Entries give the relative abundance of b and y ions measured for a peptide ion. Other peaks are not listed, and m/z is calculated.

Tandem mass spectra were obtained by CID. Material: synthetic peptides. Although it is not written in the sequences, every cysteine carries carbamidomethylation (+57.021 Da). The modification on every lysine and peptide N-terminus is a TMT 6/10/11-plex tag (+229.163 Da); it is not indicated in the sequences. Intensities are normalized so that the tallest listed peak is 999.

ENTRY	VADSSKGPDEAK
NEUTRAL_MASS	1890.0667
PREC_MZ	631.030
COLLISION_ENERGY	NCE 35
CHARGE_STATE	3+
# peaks
188.642 [10] [y1 2+]
329.239 [110] [b1]
346.195 [10] [y4 2+]
376.276 [190] [y1]
400.276 [80] [b2]
423.232 [30] [y6 2+]
447.313 [200] [y2]
515.303 [669] [b3]
523.816 [230] [b6 2+]
552.327 [160] [b7 2+]
576.355 [539] [y3]
600.853 [190] [b8 2+]
601.861 [140] [y7 2+]
602.335 [160] [b4]
645.377 [110] [y8 2+]
658.367 [919] [b9 2+]
689.367 [999] [b5]
691.382 [40] [y4]
722.888 [160] [b10 2+]
746.406 [120] [y10 2+]
758.406 [100] [b11 2+]
781.925 [240] [y11 2+]
788.435 [140] [y5]
845.457 [150] [y6]
1046.625 [30] [b6]
1103.646 [80] [b7]

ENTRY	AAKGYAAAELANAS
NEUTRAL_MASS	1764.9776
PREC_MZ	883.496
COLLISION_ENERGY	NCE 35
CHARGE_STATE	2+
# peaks
301.207 [10] [b1]
475.251 [20] [y5]
546.334 [100] [b7 2+]
581.853 [90] [b8 2+]
646.374 [599] [b9 2+]
702.916 [599] [b10 2+]
729.502 [70] [b3]
733.396 [10] [y13 2+]
738.435 [509] [b11 2+]
746.368 [10] [y8]
786.524 [70] [b4]
795.456 [999] [b12 2+]
817.405 [40] [y9]
830.975 [659] [b13 2+]
949.587 [40] [b5]
1020.624 [50] [b6]
1091.661 [50] [b7]
1162.698 [50] [b8]
1291.741 [70] [b9]
1404.825 [40] [b10]
1475.862 [30] [b11]

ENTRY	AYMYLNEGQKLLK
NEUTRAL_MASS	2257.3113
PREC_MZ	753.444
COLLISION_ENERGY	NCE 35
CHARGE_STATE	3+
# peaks
301.207 [130] [b1]
376.276 [444] [y1]
464.271 [166] [b2]
480.355 [148] [y4 2+]
489.360 [278] [y2]
544.384 [74] [y5 2+]
572.895 [999] [y6 2+]
595.311 [240] [b3]
602.444 [259] [y3]
637.416 [259] [y7 2+]
694.437 [240] [y8 2+]
758.374 [148] [b4]
828.945 [278] [b10 2+]
832.511 [333] [y10 2+]
871.459 [240] [b5]
885.487 [407] [b11 2+]
898.031 [333] [y11 2+]
942.029 [481] [b12 2+]
959.702 [74] [y4]
979.563 [481] [y12 2+]
985.501 [130] [b6]
1114.544 [204] [b7]
1144.782 [74] [y6]
1171.566 [37] [b8]
1273.824 [19] [y7]
1299.624 [37] [b9]
1387.867 [37] [y8]
1500.951 [37] [y9]

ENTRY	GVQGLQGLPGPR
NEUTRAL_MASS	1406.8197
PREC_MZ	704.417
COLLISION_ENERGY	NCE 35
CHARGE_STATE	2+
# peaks
272.172 [40] [y2]
287.192 [210] [b1]
329.193 [20] [y3]
386.260 [230] [b2]
426.246 [490] [y4]
514.319 [280] [b3]
539.330 [70] [y5]
561.325 [10] [y11 2+]
571.340 [170] [b4]
596.352 [190] [y6]
684.424 [270] [b5]
724.410 [150] [y7]
812.483 [220] [b6]
837.494 [100] [y8]
869.504 [529] [b7]
894.516 [450] [y9]
982.588 [999] [b8]
1022.574 [350] [y10]
1079.641 [10] [b9]
1121.643 [120] [y11]
1136.662 [60] [b10]
1233.715 [50] [b11]

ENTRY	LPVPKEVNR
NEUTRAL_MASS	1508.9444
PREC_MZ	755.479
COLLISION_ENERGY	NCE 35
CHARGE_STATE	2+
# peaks
343.254 [420] [b1]
388.230 [70] [y3]
440.307 [20] [b2]
486.295 [40] [y6 2+]
517.273 [20] [y4]
539.375 [140] [b3]
561.868 [20] [b6 2+]
584.356 [400] [y8 2+]
611.402 [20] [b7 2+]
668.424 [40] [b8 2+]
874.531 [10] [y5]
971.584 [180] [y6]
993.686 [20] [b5]
1070.652 [30] [y7]
1122.729 [50] [b6]
1167.705 [999] [y8]
1335.840 [60] [b8]

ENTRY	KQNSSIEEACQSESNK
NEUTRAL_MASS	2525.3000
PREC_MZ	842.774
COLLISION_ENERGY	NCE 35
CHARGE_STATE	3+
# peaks
289.179 [20] [y3 2+]
358.247 [20] [b2 2+]
376.276 [160] [y1]
415.268 [70] [b3 2+]
458.784 [80] [b4 2+]
461.246 [10] [y6 2+]
490.319 [190] [y2]
502.300 [370] [b5 2+]
541.261 [40] [y7 2+]
558.843 [220] [b6 2+]
576.779 [30] [y8 2+]
577.351 [629] [y3]
587.428 [70] [b1]
623.364 [639] [b7 2+]
687.885 [999] [b8 2+]
705.822 [30] [y10 2+]
706.393 [410] [y4]
715.487 [60] [b2]
723.404 [809] [b9 2+]
762.364 [10] [y11 2+]
793.425 [939] [y5]
803.419 [450] [b10 2+]
805.880 [10] [y12 2+]
829.530 [30] [b3]
867.448 [949] [b11 2+]
906.418 [20] [y14 2+]
910.964 [490] [b12 2+]
916.562 [40] [b4]
921.484 [300] [y6]
975.486 [769] [b13 2+]
1003.594 [90] [b5]
1019.002 [280] [b14 2+]
1076.023 [360] [b15 2+]
1081.515 [470] [y7]
1116.678 [130] [b6]
1152.552 [320] [y8]
1245.720 [130] [b7]
1281.594 [160] [y9]
1374.763 [130] [b8]
1410.637 [100] [y10]
1445.800 [140] [b9]
1523.721 [20] [y11]
1605.831 [20] [b10]
1610.753 [20] [y12]

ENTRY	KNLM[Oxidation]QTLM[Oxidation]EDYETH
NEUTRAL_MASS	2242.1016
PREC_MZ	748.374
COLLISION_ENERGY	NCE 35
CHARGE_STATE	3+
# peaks
257.124 [118] [y2]
481.299 [118] [b4 2+]
545.328 [59] [b5 2+]
549.230 [176] [y4]
587.428 [118] [b1]
595.852 [118] [b6 2+]
652.394 [176] [b7 2+]
715.284 [176] [y11 2+]
725.912 [176] [b8 2+]
771.826 [59] [y12 2+]
790.433 [118] [b9 2+]
793.300 [59] [y6]
847.947 [294] [b10 2+]
929.478 [294] [b11 2+]
940.335 [59] [y7]
961.591 [411] [b4]
993.999 [705] [b12 2+]
1044.523 [999] [b13 2+]
1053.419 [59] [y8]
1154.467 [118] [y9]

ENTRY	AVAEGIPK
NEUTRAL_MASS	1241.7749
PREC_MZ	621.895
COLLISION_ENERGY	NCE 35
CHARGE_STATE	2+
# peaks
301.207 [160] [b1]
376.276 [60] [y1]
400.276 [180] [b2]
471.313 [140] [b3]
473.328 [999] [y2]
586.413 [50] [y3]
600.355 [280] [b4]
643.434 [200] [y4]
657.377 [260] [b5]
770.461 [589] [b6]
772.477 [110] [y5]
843.514 [220] [y6]
942.582 [120] [y7]

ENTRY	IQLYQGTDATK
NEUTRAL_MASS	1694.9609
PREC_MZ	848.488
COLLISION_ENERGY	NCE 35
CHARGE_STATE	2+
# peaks
343.254 [200] [b1]
376.276 [210] [y1]
471.313 [450] [b2]
477.323 [120] [y2]
548.361 [999] [y3]
556.793 [90] [y8 2+]
584.397 [370] [b3]
663.387 [130] [y4]
747.460 [380] [b4]
764.435 [120] [y5]
821.457 [400] [y6]
875.519 [310] [b5]
932.540 [270] [b6]
949.515 [160] [y7]
1033.588 [80] [b7]
1112.578 [450] [y8]
1148.615 [859] [b8]
1219.652 [90] [b9]
1225.663 [280] [y9]
1320.700 [110] [b10]
1353.721 [290] [y10]

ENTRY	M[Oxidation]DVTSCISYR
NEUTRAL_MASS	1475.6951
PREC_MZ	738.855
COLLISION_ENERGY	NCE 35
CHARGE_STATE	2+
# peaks
338.182 [30] [y2]
377.206 [130] [b1]
425.214 [60] [y3]
492.233 [300] [b2]
493.242 [30] [y8 2+]
538.298 [40] [y4]
591.301 [110] [b3]
692.349 [110] [b4]
698.329 [400] [y5]
779.381 [60] [b5]
785.361 [120] [y6]
886.409 [230] [y7]
939.411 [80] [b6]
985.477 [999] [y8]
1052.495 [140] [b7]
1100.504 [270] [y9]
1139.527 [70] [b8]
1302.591 [90] [b9]

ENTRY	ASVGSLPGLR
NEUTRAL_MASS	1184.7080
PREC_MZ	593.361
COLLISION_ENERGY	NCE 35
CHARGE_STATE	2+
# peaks
175.119 [40] [y1]
301.207 [80] [b1]
345.224 [30] [y3]
388.239 [90] [b2]
442.277 [140] [y4]
443.261 [20] [y9 2+]
487.308 [70] [b3]
544.329 [999] [b4]
555.361 [40] [y5]
631.361 [190] [b5]
642.393 [40] [y6]
699.415 [180] [y7]
744.445 [330] [b6]
798.483 [80] [y8]
841.498 [60] [b7]
885.515 [190] [y9]
898.520 [70] [b8]
1011.604 [100] [b9]

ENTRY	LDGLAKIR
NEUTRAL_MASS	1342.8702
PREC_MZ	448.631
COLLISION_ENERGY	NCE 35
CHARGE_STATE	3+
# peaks
144.605 [10] [y2 2+]
175.119 [180] [y1]
288.203 [20] [y2]
323.234 [20] [y3 2+]
343.254 [130] [b1]
358.753 [50] [y4 2+]
415.295 [40] [y5 2+]
443.805 [559] [y6 2+]
458.281 [999] [b2]
501.319 [250] [y7 2+]
515.303 [130] [b3]
528.845 [340] [b6 2+]
585.387 [350] [b7 2+]
628.387 [110] [b4]
699.424 [40] [b5]
716.498 [20] [y4]

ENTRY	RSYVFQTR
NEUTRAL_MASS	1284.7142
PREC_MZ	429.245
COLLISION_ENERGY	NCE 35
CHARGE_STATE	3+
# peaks
175.119 [200] [y1]
193.639 [190] [b1 2+]
202.616 [10] [y3 2+]
237.155 [180] [b2 2+]
276.167 [260] [y2]
318.687 [130] [b3 2+]
325.685 [20] [y5 2+]
368.221 [190] [b4 2+]
386.271 [70] [b1]
404.225 [390] [y3]
407.216 [20] [y6 2+]
441.755 [170] [b5 2+]
450.732 [180] [y7 2+]
473.303 [20] [b2]
505.785 [480] [b6 2+]
551.294 [999] [y4]
556.309 [370] [b7 2+]
636.367 [40] [b3]
650.362 [190] [y5]
735.435 [50] [b4]
813.425 [110] [y6]
882.503 [50] [b5]
900.457 [60] [y7]
1010.562 [20] [b6]

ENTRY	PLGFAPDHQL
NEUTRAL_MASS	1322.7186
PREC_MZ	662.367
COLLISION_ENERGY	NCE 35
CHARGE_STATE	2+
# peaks
260.160 [20] [y2]
397.219 [50] [y3]
440.307 [30] [b2]
497.328 [20] [b3]
532.790 [280] [b8 2+]
596.819 [999] [b9 2+]
609.299 [110] [y5]
644.397 [130] [b4]
680.336 [30] [y6]
715.434 [300] [b5]
884.426 [20] [y8]
927.514 [200] [b7]
1064.573 [140] [b8]